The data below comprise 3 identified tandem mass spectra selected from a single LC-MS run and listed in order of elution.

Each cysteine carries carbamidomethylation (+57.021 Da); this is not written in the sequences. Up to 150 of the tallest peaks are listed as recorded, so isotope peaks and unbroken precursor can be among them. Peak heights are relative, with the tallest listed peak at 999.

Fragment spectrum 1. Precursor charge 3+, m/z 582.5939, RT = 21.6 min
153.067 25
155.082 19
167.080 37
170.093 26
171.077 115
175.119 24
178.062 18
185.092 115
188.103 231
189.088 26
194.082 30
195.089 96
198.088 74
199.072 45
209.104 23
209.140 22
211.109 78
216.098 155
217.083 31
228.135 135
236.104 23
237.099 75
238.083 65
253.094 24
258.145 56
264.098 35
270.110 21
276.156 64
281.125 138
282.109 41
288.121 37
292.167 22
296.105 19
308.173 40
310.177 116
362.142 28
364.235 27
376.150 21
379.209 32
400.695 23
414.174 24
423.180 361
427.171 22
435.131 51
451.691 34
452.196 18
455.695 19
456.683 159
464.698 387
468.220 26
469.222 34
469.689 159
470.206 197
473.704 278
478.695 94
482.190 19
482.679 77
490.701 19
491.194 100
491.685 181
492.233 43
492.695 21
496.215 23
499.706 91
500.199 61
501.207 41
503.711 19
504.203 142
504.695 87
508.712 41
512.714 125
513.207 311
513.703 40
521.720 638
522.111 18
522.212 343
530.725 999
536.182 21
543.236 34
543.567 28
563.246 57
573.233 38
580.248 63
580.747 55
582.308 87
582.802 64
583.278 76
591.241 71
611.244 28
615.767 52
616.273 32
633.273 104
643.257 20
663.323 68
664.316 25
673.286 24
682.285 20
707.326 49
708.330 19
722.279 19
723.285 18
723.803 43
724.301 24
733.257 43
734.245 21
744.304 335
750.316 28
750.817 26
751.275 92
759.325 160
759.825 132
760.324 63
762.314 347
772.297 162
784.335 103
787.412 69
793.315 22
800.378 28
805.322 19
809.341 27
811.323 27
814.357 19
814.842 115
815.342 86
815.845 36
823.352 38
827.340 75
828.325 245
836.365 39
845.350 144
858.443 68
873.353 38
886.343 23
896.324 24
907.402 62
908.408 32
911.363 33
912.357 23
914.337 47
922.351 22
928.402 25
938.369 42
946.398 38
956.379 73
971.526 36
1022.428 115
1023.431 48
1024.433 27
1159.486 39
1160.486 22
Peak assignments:
211.109  b2-NH3
228.135  b2
258.145  y2-H2O
276.156  y2
492.233  y4
563.246  b11²⁺
580.248  y10²⁺
580.747  y10²⁺ isotope
615.767  y11²⁺
616.273  y11²⁺ isotope
673.286  y12²⁺
707.326  y6
708.330  y6 isotope
723.803  y13²⁺
724.301  y13²⁺ isotope
750.316  y14-H2O²⁺
750.817  y14-H2O²⁺ isotope
759.325  y14²⁺
759.825  y14²⁺ isotope
760.324  y14²⁺ 2nd isotope
814.842  y15-NH3²⁺
815.342  y15-NH3²⁺ isotope
815.845  y15-NH3²⁺ 2nd isotope
823.352  y15²⁺
836.365  y7
907.402  y8
908.408  y8 isotope
1022.428  y9
1023.431  y9 isotope
1024.433  y9 2nd isotope
1159.486  y10
1160.486  y10 isotope
Best match: VQATDAHDAESQSEEK isolated at M+1
How sure: 90%

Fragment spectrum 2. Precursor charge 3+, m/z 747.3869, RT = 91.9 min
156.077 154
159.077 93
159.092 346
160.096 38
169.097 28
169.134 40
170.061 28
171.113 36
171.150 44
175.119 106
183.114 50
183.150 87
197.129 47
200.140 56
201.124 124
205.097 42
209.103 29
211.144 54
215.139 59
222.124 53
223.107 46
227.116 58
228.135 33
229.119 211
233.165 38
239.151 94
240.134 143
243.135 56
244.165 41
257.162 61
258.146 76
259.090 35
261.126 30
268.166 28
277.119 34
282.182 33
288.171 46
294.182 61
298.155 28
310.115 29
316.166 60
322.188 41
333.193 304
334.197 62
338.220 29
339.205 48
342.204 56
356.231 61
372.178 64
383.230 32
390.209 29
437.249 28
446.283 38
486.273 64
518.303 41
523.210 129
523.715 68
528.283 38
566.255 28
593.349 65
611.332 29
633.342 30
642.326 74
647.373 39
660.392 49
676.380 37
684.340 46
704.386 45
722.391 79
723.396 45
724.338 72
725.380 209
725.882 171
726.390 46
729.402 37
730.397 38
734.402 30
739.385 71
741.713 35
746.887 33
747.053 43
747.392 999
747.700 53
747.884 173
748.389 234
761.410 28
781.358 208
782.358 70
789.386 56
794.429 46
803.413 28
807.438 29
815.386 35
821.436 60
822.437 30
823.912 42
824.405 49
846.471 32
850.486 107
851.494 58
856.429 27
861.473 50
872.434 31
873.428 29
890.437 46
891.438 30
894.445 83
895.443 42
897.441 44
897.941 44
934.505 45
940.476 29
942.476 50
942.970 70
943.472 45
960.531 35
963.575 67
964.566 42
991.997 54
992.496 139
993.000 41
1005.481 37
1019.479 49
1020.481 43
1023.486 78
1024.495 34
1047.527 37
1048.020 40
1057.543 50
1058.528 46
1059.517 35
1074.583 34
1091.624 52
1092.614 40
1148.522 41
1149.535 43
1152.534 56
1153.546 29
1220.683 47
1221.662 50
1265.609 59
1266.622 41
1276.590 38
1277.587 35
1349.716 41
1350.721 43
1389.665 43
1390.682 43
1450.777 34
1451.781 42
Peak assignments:
159.092  imm. W
160.096  imm. W isotope
239.151  b2-H2O
240.134  b2-NH3
257.162  b2
316.166  y2-NH3
333.193  y2
334.197  y2 isotope
338.220  b3-H2O
339.205  b3-NH3
356.231  b3
446.283  y3
518.303  internal LKEF
528.283  b5
566.255  b10-NH3²⁺
593.349  y4
642.326  b6
704.386  y5-H2O
722.391  y5
723.396  y5 isotope
747.053  prec³⁺
747.392  prec³⁺ isotope
789.386  b7
815.386  b14-NH3²⁺
823.912  b14²⁺
850.486  y6
851.494  y6 isotope
856.429  y13²⁺
872.434  b8-H2O
890.437  b8
891.438  b8 isotope
897.441  b15²⁺
897.941  b15²⁺ isotope
942.476  y15²⁺
942.970  y15²⁺ isotope
943.472  y15²⁺ 2nd isotope
963.575  y7
991.997  y16²⁺
992.496  y16²⁺ isotope
993.000  y16²⁺ 2nd isotope
1019.479  b9
1020.481  b9 isotope
1047.527  y17-NH3²⁺
1048.020  y17-NH3²⁺ isotope
1074.583  y8-NH3
1091.624  y8
1148.522  b10
1149.535  b10 isotope
1220.683  y9
1276.590  b11
1277.587  b11 isotope
1349.716  y10
1350.721  y10 isotope
1389.665  b12
1450.777  y11
1451.781  y11 isotope
Best match: KQVGDNFTEEQLKEFIWK isolated at M+1
How sure: 99%

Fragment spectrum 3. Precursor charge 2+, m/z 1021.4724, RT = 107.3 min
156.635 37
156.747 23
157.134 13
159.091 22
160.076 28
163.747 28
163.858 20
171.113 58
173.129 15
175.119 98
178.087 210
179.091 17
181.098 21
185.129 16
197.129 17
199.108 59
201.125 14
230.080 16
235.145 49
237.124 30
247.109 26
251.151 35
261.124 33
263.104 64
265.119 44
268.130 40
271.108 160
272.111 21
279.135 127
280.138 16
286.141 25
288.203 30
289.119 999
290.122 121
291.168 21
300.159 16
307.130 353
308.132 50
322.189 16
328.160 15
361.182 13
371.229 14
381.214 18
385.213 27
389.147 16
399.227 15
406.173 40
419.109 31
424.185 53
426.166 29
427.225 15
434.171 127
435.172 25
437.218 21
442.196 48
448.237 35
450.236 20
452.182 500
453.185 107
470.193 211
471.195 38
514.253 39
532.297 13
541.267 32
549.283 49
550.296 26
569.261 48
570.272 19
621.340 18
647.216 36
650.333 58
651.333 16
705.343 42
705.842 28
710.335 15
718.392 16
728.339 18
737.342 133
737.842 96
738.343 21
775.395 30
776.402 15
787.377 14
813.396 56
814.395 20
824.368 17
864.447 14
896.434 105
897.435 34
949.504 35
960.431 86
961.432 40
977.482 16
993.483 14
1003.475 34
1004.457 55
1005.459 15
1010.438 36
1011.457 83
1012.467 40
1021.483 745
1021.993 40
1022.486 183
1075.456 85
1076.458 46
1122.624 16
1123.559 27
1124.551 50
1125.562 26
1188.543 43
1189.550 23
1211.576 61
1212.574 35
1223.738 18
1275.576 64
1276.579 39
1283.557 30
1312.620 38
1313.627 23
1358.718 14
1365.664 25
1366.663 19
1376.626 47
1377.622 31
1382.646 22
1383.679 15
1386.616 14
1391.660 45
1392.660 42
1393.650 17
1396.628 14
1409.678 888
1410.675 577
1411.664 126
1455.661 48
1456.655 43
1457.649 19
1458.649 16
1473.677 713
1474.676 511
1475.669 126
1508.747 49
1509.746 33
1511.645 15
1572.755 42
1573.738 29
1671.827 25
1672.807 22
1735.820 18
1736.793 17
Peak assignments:
171.113  internal PT-CO
173.129  internal SL-CO
175.119  y1
178.087  a1
179.091  a1 isotope
181.098  internal PT-H2O
197.129  internal VP
199.108  internal PT
201.125  internal SL
237.124  internal TY-CO
247.109  internal TY-H2O
265.119  internal TY
268.130  internal PTS-H2O
279.135  a2
280.138  a2 isotope
286.141  internal PTS
288.203  y2
289.119  b2-H2O
290.122  b2-H2O isotope
307.130  b2
308.132  b2 isotope
385.213  internal VPTS
399.227  internal PTSL
442.196  a3
448.237  y3
452.182  b3-H2O
453.185  b3-H2O isotope
470.193  b3
471.195  b3 isotope
514.253  internal PTSLD
541.267  a4
549.283  y4
569.261  b4
650.333  y5
651.333  y5 isotope
705.343  y12-CH4SO²⁺
705.842  y12-CH4SO²⁺ isotope
728.339  y12-H2O²⁺
737.342  y12²⁺
737.842  y12²⁺ isotope
738.343  y12²⁺ 2nd isotope
813.396  y6
814.395  y6 isotope
896.434  y7-CH4SO
897.435  y7-CH4SO isotope
960.431  y7
961.432  y7 isotope
1011.457  y8-CH4SO
1012.467  y8-CH4SO isotope
1075.456  y8
1076.458  y8 isotope
1124.551  y9-CH4SO
1125.562  y9-CH4SO isotope
1188.543  y9
1189.550  y9 isotope
1211.576  y10-CH4SO
1212.574  y10-CH4SO isotope
1275.576  y10
1276.579  y10 isotope
1312.620  y11-CH4SO
1313.627  y11-CH4SO isotope
1376.626  y11
1377.622  y11 isotope
1409.678  y12-CH4SO
1410.675  y12-CH4SO isotope
1455.661  y12-H2O
1456.655  y12-H2O isotope
1457.649  y12-H2O 2nd isotope
1458.649  y12-H2O 3rd isotope
1473.677  y12
1474.676  y12 isotope
1475.669  y12 2nd isotope
1508.747  y13-CH4SO
1509.746  y13-CH4SO isotope
1572.755  y13
1735.820  y14
Best match: (+42.01)-YTYVPTSLDM(+15.99)YTTCLR
How sure: 85%

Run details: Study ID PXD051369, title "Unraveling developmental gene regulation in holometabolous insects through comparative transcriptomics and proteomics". The sample was sourced from Bombyx mori. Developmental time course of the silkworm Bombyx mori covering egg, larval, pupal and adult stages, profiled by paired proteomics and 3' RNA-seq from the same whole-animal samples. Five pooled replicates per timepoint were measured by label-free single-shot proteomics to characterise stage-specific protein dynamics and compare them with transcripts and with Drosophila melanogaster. Experimental condition: material: whole animal; time: pupa, day 3 post-pupation; stage: pupa. Proteolysis: trypsin. Acquired on Orbitrap Exploris 480 with HCD.